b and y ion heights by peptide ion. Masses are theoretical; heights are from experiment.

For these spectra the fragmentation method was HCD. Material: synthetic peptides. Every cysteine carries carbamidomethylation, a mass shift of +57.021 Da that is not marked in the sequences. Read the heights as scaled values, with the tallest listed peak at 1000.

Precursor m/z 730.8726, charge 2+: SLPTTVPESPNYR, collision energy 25
- 175.119  3 = y1
- 201.123  24 = b2
- 298.176  8 = b3
- 399.224  118 = b4
- 431.706  28 = y7^2+
- 481.241  2 = y8^2+
- 500.271  19 = b5
- 549.278  17 = y4
- 599.340  82 = b6
- 630.815  738 = y11^2+
- 636.310  38 = y5
- 687.357  11 = y12^2+
- 765.353  12 = y6
- 862.405  1000 = y7
- 961.474  84 = y8
- 1062.521  69 = y9
- 1163.569  27 = y10
- 1260.622  49 = y11

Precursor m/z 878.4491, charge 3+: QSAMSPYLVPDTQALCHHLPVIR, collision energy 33
- 175.119  176 = y1
- 287.135  106 = b3
- 484.324  380 = y4
- 505.208  64 = b5
- 597.408  107 = y5
- 722.896  125 = y12^2+
- 734.467  171 = y6
- 828.936  1000 = y14^2+
- 871.526  145 = y7
- 878.470  893 = y15^2+
- 935.012  115 = y16^2+
- 1031.557  167 = y8
- 1065.070  315 = y18^2+
- 1144.641  82 = y9
- 1215.678  84 = y10
- 1444.784  111 = y12
- 1656.864  588 = y14

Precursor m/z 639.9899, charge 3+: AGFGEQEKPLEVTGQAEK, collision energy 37
- 129.066  252 = b2
- 147.113  596 = y1
- 276.155  182 = y2
- 333.156  75 = b4
- 347.193  383 = y3
- 462.198  91 = b5
- 475.251  105 = y4
- 532.273  578 = y5
- 536.288  90 = y10^2+
- 600.335  80 = y11^2+
- 633.320  756 = y6
- 732.389  485 = y7
- 821.907  290 = b16^2+
- 821.918  290 = y15^2+
- 861.431  303 = y8
- 895.452  97 = y16^2+
- 974.515  221 = y9
- 1071.568  1000 = y10
- 1199.663  79 = y11

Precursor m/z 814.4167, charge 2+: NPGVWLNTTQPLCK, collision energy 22
- 147.113  74 = y1
- 212.103  168 = b2
- 269.124  249 = b3
- 307.143  148 = y2
- 368.193  573 = b4
- 420.228  14 = y3
- 517.280  933 = y4
- 554.272  242 = b5
- 630.824  59 = y10^2+
- 645.339  99 = y5
- 667.356  271 = b6
- 680.358  32 = y11^2+
- 708.869  79 = y12^2+
- 746.387  138 = y6
- 757.395  1000 = y13^2+
- 781.399  74 = b7
- 847.434  141 = y7
- 882.447  65 = b8
- 961.477  508 = y8
- 983.495  54 = b9
- 1074.561  423 = y9
- 1111.553  313 = b10
- 1260.641  943 = y10
- 1321.690  50 = b12
- 1359.709  84 = y11
- 1416.730  67 = y12
- 1481.721  58 = b13